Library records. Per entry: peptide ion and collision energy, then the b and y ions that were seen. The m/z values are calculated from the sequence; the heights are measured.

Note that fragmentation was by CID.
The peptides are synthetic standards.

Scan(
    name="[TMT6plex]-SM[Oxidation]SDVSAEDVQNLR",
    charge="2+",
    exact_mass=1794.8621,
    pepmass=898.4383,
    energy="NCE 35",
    productMz=[629.373, 666.297, 744.400, 1031.512, 1130.580, 1167.504],
    abundance=[100, 25, 12, 12, 50, 38],
    ann=["y5", "b4", "y6", "y9", "y10", "b9"]
)

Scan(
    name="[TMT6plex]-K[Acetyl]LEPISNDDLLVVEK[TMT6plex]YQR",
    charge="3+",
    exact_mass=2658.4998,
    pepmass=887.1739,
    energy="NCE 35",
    productMz=[303.178, 370.231, 400.276, 412.253, 466.241, 476.774, 513.360, 526.309, 527.311, 575.843, 584.824, 632.385, 642.402, 688.927, 698.880, 739.455, 746.440, 755.422, 803.954, 804.956, 823.499, 852.539, 854.490, 860.975, 904.491, 919.011, 939.571, 952.541, 961.033, 1009.560, 1051.610, 1053.614, 1074.081, 1097.640, 1130.623, 1150.678, 1168.641, 1179.172, 1243.201, 1263.762, 1283.668, 1376.846, 1396.752, 1491.873, 1509.836, 1606.900, 1608.905, 1707.973, 1720.943, 1807.975, 1837.016],
    abundance=[1, 2, 28, 20, 5, 3, 21, 5, 7, 10, 1, 9, 91, 46, 2, 6, 32, 5, 3, 4, 17, 45, 6, 6, 15, 3, 7, 24, 3, 100, 38, 8, 9, 14, 47, 29, 19, 9, 18, 13, 34, 6, 7, 4, 4, 1, 3, 1, 1, 2, 3],
    ann=["y2", "b4++", "b1", "y4++", "y3", "y5++", "b2", "y6++", "b7++", "y7++", "b8++", "y8++", "b3", "y9++", "b10++", "b4", "y10++", "b11++", "y11++", "b12++", "y4", "b5", "b13++", "y12++", "y13++", "b14++", "b6", "y5", "y14++", "y15++", "y6", "b7", "y16++", "b15++", "y17++", "y7", "b8", "b16++", "b17++", "y8", "b9", "y9", "b10", "y10", "b11", "y11", "b12", "b13", "y12", "y13", "b14"]
)

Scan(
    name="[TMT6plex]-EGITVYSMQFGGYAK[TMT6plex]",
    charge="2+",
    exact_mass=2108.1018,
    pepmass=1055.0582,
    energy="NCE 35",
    productMz=[359.213, 376.276, 416.234, 447.313, 500.277, 529.318, 565.797, 609.313, 610.376, 630.366, 667.398, 690.845, 724.419, 729.434, 740.379, 871.488, 875.955, 892.498, 979.530, 999.546, 1110.570, 1130.587, 1217.619, 1238.629, 1380.682, 1385.697, 1442.719, 1479.750, 1499.740, 1580.798, 1662.803, 1693.882, 1733.841, 1750.904],
    abundance=[15, 35, 24, 26, 1, 39, 2, 1, 10, 66, 19, 3, 57, 65, 3, 61, 2, 62, 34, 40, 16, 26, 74, 39, 100, 23, 12, 28, 10, 46, 14, 4, 41, 15],
    ann=["b1", "y1", "b2", "y2", "y7++", "b3", "y8++", "y9++", "y3", "b4", "y4", "y10++", "y5", "b5", "y11++", "y6", "y14++", "b6", "b7", "y7", "b8", "y8", "y9", "b9", "y10", "b10", "b11", "y11", "b12", "y12", "b13", "y13", "b14", "y14"]
)

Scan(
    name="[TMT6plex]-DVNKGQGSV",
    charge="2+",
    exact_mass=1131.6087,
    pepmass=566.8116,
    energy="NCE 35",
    productMz=[205.118, 262.140, 343.705, 345.197, 372.216, 390.198, 394.717, 436.245, 444.266, 447.220, 464.756, 508.272, 686.403, 743.425, 788.426, 871.484, 928.505],
    abundance=[20, 9, 14, 9, 5, 7, 5, 30, 2, 75, 93, 100, 39, 11, 9, 43, 7],
    ann=["y2", "y3", "b4++", "b1", "b5++", "y4", "y8++", "b6++", "b2", "y5", "b7++", "b8++", "b4", "b5", "y8", "b6", "b7"]
)

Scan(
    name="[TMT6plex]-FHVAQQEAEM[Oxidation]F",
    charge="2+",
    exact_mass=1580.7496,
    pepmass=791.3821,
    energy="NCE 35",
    productMz=[313.122, 377.239, 406.734, 442.164, 470.764, 513.201, 514.298, 535.285, 570.804, 603.266, 613.366, 635.325, 642.244, 684.403, 708.843, 770.303, 812.462, 898.361, 940.520, 969.398, 1068.467, 1069.563, 1140.600, 1205.526, 1269.642],
    abundance=[10, 3, 2, 3, 4, 5, 11, 13, 18, 1, 19, 54, 3, 18, 100, 12, 17, 4, 18, 6, 4, 30, 22, 3, 23],
    ann=["y2", "b1", "b5++", "y3", "b6++", "y4", "b2", "b7++", "b8++", "y10++", "b3", "b9++", "y5", "b4", "b10++", "y6", "b5", "y7", "b6", "y8", "y9", "b7", "b8", "y10", "b9"]
)

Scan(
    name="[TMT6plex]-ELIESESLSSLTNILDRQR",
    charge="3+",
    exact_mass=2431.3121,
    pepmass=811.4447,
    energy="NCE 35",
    productMz=[230.143, 303.178, 359.213, 400.741, 457.762, 459.279, 472.297, 508.286, 564.828, 574.306, 585.381, 608.344, 651.860, 687.390, 708.402, 714.424, 751.918, 800.474, 801.456, 816.439, 859.955, 914.517, 924.477, 930.498, 981.019, 1015.564, 1017.530, 1037.561, 1065.578, 1128.648, 1129.608, 1130.614, 1217.646, 1304.678, 1417.762, 1502.828, 1518.810, 1632.853, 1745.937, 1974.048],
    abundance=[37, 17, 31, 8, 6, 58, 38, 6, 2, 2, 46, 8, 8, 4, 4, 77, 73, 6, 31, 4, 100, 6, 44, 44, 60, 6, 37, 98, 29, 13, 69, 56, 17, 4, 4, 2, 4, 4, 4, 52],
    ann=["y3++", "y2", "b1", "y6++", "y7++", "y3", "b2", "y8++", "y9++", "y4", "b3", "y10++", "y11++", "y5", "y12++", "b4", "y13++", "y6", "b5", "y14++", "y15++", "y7", "y16++", "b6", "y17++", "y8", "b7", "y18++", "b17++", "y9", "b18++", "b8", "b9", "b10", "b11", "y13", "b12", "b13", "b14", "b16"]
)

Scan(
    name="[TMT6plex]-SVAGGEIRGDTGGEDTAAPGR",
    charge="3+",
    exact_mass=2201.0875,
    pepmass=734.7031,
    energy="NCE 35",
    productMz=[317.202, 329.193, 400.230, 416.271, 471.267, 487.308, 500.293, 528.804, 544.329, 572.315, 586.317, 601.351, 602.265, 636.841, 665.352, 680.316, 687.342, 693.862, 730.393, 758.384, 815.897, 816.385, 829.890, 843.477, 858.401, 866.421, 873.406, 893.919, 901.940, 930.428, 937.458, 943.454, 1014.495, 1031.475, 1146.502, 1203.524],
    abundance=[7, 11, 4, 11, 3, 11, 12, 3, 9, 70, 85, 16, 4, 3, 3, 3, 10, 2, 4, 9, 100, 11, 2, 5, 8, 6, 4, 12, 20, 9, 24, 11, 10, 33, 2, 8],
    ann=["b1", "y3", "y4", "b2", "y5", "b3", "b8++", "b9++", "b4", "y6", "b10++", "b5", "y13++", "b11++", "b12++", "y14++", "y7", "b13++", "b6", "b14++", "b15++", "y8", "y17++", "b7", "y18++", "b16++", "y9", "y19++", "b17++", "y10", "b18++", "y20++", "b20++", "y11", "y12", "y13"]
)

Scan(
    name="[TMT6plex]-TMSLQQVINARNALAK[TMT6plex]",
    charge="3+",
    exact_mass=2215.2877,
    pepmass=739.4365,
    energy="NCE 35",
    productMz=[331.218, 376.276, 447.313, 451.293, 462.258, 486.811, 543.833, 549.290, 560.397, 600.375, 631.434, 649.909, 662.374, 713.938, 745.477, 777.968, 790.433, 793.438, 828.956, 834.510, 878.026, 885.498, 901.578, 918.492, 921.017, 943.546, 972.615, 1017.560, 1086.658, 1130.644, 1199.742, 1244.687, 1298.811, 1315.724],
    abundance=[26, 56, 41, 7, 15, 11, 11, 30, 33, 19, 41, 26, 37, 30, 22, 37, 37, 26, 15, 33, 100, 37, 7, 37, 48, 85, 7, 30, 7, 19, 7, 4, 4, 4],
    ann=["b1", "y1", "y2", "y6++", "b2", "y7++", "y8++", "b3", "y3", "y9++", "y4", "y10++", "b4", "y11++", "y5", "y12++", "b5", "b12++", "b13++", "y13++", "y14++", "b14++", "y6", "b6", "b15++", "y15++", "y7", "b7", "y8", "b8", "y9", "b9", "y10", "b10"]
)

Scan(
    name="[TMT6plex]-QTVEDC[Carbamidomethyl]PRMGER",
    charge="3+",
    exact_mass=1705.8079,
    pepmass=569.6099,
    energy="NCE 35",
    productMz=[175.119, 324.666, 358.229, 361.183, 373.192, 453.208, 459.276, 492.223, 510.721, 558.345, 608.303, 624.777, 673.823, 675.300, 687.387, 702.334, 745.377, 766.855, 802.414, 905.408, 962.445],
    abundance=[4, 1, 4, 2, 3, 100, 4, 7, 21, 11, 2, 2, 1, 8, 14, 3, 2, 41, 48, 2, 2],
    ann=["y1", "y5++", "b1", "y3", "y6++", "y7++", "b2", "y4", "y8++", "b3", "b8++", "y10++", "b9++", "y11++", "b4", "b10++", "y6", "b11++", "b5", "y7", "b6"]
)

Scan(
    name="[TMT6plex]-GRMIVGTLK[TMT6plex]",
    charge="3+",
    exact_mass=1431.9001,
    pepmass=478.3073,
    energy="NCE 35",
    productMz=[222.150, 245.184, 287.192, 324.218, 344.212, 376.276, 393.747, 422.257, 443.293, 489.360, 495.815, 529.323, 574.333, 590.407, 647.429, 687.417, 746.497, 786.486, 859.581, 990.622, 1057.639],
    abundance=[22, 5, 12, 2, 15, 100, 20, 18, 18, 50, 2, 27, 2, 25, 65, 5, 18, 5, 5, 2, 5],
    ann=["b2++", "y2++", "b1", "y4++", "b4++", "y1", "b5++", "b6++", "b2", "y2", "y7++", "b8++", "b3", "y3", "y4", "b4", "y5", "b5", "y6", "y7", "b8"]
)

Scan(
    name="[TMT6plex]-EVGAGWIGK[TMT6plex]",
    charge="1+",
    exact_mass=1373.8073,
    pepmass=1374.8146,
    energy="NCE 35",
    productMz=[433.297, 458.281, 515.303, 546.381, 586.340, 643.361, 732.461, 789.482, 829.441, 860.519, 917.541, 942.525, 999.546, 1016.609],
    abundance=[22, 7, 12, 21, 19, 38, 15, 34, 94, 15, 64, 90, 32, 100],
    ann=["y2", "b2", "b3", "y3", "b4", "b5", "y4", "y5", "b6", "y6", "y7", "b7", "b8", "y8"]
)

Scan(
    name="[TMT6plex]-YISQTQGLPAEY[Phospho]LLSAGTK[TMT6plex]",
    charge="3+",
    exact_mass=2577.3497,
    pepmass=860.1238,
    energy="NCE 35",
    productMz=[267.676, 376.276, 393.234, 403.253, 459.795, 477.323, 506.318, 534.345, 581.310, 593.350, 605.382, 645.831, 681.349, 692.414, 721.408, 729.876, 786.418, 805.498, 814.929, 822.456, 878.958, 918.582, 929.482, 950.514, 993.511, 1007.536, 1037.027, 1093.569, 1120.620, 1161.612, 1217.673, 1288.710, 1290.654, 1361.692, 1417.752, 1458.744],
    abundance=[1, 48, 1, 1, 7, 21, 21, 100, 1, 25, 32, 5, 7, 33, 41, 34, 18, 29, 15, 23, 7, 7, 18, 27, 7, 11, 5, 12, 82, 4, 5, 7, 3, 3, 3, 1],
    ann=["y3++", "y1", "b1", "y6++", "y7++", "y2", "b2", "y3", "y8++", "b3", "y4", "y9++", "y10++", "y5", "b4", "y11++", "y12++", "y6", "y13++", "b5", "y14++", "y7", "y15++", "b6", "y16++", "b7", "y17++", "y18++", "b8", "y8", "b9", "b10", "y9", "y10", "b11", "y11"]
)

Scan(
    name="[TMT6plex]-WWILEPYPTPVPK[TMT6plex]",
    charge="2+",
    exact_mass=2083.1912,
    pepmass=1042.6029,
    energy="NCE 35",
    productMz=[376.276, 416.250, 473.328, 602.329, 669.450, 715.413, 770.497, 828.497, 834.982, 867.550, 957.540, 1030.613, 1054.592, 1127.666, 1217.656, 1256.709, 1369.793, 1415.756, 1482.877, 1611.877, 1668.956],
    abundance=[5, 5, 45, 11, 17, 17, 2, 23, 1, 25, 100, 1, 1, 85, 23, 12, 12, 11, 6, 29, 5],
    ann=["y1", "b1", "y2", "b2", "y4", "b3", "y5", "b4", "y12++", "y6", "b5", "y7", "b6", "y8", "b7", "y9", "y10", "b9", "y11", "b11", "y12"]
)